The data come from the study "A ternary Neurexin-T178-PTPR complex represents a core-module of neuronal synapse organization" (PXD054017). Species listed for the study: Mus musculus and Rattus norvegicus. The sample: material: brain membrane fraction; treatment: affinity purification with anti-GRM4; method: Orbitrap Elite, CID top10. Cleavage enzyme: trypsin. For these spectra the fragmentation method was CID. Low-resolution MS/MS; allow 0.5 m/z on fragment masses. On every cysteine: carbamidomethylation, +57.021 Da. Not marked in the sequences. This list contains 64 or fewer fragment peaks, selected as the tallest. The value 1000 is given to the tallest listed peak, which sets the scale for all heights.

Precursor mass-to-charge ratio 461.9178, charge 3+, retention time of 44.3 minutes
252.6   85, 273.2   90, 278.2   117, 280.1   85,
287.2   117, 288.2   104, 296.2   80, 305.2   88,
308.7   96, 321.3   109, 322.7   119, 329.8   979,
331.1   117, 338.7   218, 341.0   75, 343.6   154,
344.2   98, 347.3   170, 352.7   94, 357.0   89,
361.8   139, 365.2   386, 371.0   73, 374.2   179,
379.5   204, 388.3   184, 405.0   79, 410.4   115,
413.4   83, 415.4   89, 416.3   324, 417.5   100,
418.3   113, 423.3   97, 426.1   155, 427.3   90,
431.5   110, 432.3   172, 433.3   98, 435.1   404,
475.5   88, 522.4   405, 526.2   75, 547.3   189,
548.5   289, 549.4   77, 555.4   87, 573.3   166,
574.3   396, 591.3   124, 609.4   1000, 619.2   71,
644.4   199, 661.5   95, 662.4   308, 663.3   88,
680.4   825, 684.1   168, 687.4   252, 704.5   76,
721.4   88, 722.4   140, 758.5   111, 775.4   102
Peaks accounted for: 435.1 y3, 522.4 y4, 609.4 y5, 680.4 y6, 341.0 y6^2, 704.5 b6, 352.7 b6^2, 775.4 b7, 475.5 b9^2, 573.3 b5-H2O, 574.3 b5-NH3, 388.3 b7^2 or y7-H2O^2
Rank 1: QGNKYIASSFLR (very high)
Theoretical neutral mass: 1382.7306 Da
Intensity explained: 33%
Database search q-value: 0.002
Stretches of unproven order: Q1-I6, F10-R12